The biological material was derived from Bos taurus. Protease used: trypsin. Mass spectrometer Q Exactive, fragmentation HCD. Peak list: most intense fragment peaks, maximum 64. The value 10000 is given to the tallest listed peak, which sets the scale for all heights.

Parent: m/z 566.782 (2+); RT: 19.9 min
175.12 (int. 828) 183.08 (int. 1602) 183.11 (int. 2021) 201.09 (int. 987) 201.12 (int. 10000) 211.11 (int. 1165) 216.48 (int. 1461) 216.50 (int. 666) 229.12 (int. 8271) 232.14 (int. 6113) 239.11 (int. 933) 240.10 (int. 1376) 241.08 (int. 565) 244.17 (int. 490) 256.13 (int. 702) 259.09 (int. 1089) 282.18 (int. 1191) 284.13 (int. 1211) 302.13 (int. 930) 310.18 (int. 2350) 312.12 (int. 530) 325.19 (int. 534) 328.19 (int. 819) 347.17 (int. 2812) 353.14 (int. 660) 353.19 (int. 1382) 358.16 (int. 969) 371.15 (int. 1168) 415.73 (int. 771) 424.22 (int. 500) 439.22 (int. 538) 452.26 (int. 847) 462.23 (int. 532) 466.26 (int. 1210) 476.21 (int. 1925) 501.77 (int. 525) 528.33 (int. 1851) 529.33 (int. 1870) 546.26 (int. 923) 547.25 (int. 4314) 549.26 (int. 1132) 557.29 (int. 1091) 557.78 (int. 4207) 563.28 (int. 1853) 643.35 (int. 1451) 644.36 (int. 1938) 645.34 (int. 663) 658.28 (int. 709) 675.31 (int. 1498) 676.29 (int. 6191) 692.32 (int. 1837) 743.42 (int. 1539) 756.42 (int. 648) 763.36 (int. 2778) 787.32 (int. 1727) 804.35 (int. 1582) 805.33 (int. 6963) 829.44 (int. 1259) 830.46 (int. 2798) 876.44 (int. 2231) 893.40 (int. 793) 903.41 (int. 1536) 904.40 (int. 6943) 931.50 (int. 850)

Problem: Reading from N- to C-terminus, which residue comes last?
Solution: Arginine, R.

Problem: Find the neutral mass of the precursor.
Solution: First m/z − 1.00728, then × 2: 1131.549 Da.

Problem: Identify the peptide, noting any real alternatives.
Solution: QQLAETEASR (99%)

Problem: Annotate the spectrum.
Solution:
- 175.12: y1+
- 239.11: b2-H2O+
- 240.10: b2-NH3+
- 424.22: b4-NH3+
- 462.23: y4+
- 557.78: parent-H2O++
- 563.28: y5+
- 692.32: y6+
- 763.36: y7+
- 876.44: y8+

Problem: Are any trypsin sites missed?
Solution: Missed sites: 0.

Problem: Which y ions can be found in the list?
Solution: y1, y4, y5, y6, y7 and y8.

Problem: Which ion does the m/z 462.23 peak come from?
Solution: The signal at m/z 462.23 corresponds to y4+, namely the last 4 residues (EASR), charge 1+.

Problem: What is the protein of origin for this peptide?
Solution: Ciliary rootlet coiled-coil, rootletin (CROCC, E1BBS9), residues 1506 to 1515.